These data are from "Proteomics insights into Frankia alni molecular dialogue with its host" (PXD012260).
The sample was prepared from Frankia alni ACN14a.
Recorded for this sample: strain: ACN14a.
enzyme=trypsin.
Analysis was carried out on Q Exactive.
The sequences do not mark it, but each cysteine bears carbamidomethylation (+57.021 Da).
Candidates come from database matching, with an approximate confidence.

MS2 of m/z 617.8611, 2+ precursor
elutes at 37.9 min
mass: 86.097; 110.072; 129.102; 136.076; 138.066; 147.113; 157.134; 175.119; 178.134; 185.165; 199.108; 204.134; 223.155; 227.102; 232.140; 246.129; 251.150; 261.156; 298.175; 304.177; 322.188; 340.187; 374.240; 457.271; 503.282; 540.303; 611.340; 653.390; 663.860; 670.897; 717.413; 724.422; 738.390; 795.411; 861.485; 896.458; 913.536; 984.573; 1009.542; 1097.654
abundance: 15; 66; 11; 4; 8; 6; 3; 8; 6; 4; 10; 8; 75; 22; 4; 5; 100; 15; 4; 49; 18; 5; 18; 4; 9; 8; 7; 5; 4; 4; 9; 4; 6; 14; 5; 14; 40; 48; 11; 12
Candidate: HLAPVTLELGGK
Probability correct: 0.99
Calculated mass: 1233.7081 Da; Mass error: -0.4 ppm; Explained intensity: 79%; Source protein: Aldehyde dehydrogenase (FRAAL3411, Q0RKA3); Location: 242-253; Taxon: Frankia alni
Peak annotations: {"86.10": "immonium L/I", "110.07": "immonium H", "129.10": "y1-H2O", "147.11": "y1", "204.13": "y2", "223.16": "a2", "251.15": "b2", "261.16": "y3", "298.18": "internal PVT", "304.18": "b3-H2O", "322.19": "b3", "374.24": "y4", "457.27": "y9^2", "503.28": "y5", "540.30": "internal PVTLE", "653.39": "internal PVTLEL", "717.41": "y7", "861.49": "b8", "913.54": "y9", "984.57": "y10", "1097.65": "y11"}